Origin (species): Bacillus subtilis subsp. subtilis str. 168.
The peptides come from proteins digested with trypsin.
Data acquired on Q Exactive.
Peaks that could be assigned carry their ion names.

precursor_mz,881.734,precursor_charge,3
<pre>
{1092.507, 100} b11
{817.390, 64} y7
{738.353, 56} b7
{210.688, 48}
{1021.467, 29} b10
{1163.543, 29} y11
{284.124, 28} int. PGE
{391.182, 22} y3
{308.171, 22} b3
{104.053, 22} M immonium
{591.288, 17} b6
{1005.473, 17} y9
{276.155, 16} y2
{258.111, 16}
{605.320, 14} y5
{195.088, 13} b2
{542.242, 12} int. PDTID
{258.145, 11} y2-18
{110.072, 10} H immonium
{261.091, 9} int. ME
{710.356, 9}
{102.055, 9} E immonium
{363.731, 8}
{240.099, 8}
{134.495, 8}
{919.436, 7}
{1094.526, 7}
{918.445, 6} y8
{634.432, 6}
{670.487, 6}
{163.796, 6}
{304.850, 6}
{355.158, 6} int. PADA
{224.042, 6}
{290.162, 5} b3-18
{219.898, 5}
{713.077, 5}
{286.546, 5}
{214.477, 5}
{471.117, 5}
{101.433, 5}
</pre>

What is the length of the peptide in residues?
25 residues long.

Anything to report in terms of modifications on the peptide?
No, none to report.

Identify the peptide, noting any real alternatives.
HGLPGEFPADAMEQASSTPDTIDEK
Estimated probability: 99%

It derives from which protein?
Ribonuclease R (rnr, O32231), residues 219 to 243.